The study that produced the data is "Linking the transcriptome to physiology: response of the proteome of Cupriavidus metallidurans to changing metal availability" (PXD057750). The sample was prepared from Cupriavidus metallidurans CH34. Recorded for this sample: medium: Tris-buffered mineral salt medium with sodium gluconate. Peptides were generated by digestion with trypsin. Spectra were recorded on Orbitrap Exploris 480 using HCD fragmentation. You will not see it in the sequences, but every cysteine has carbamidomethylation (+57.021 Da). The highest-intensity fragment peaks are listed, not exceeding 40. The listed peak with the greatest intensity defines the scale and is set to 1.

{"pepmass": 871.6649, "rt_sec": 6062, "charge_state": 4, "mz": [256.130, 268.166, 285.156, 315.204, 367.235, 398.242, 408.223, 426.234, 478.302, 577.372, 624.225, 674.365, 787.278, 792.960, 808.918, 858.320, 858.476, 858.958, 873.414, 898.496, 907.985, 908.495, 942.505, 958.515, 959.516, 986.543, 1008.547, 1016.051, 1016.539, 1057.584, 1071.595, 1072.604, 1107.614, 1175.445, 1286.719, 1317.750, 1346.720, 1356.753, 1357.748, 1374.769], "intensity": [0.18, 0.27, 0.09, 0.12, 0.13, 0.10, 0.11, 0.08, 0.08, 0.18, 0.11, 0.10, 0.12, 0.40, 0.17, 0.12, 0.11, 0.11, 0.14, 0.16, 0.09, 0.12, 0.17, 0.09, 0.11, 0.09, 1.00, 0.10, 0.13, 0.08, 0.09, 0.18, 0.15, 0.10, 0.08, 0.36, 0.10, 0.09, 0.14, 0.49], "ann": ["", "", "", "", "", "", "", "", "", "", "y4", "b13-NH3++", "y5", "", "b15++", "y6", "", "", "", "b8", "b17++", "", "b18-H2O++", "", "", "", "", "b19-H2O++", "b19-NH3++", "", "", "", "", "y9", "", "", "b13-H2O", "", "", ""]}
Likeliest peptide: LREVIATDPALQGHDVVSFPYSTEAYCCER 0.60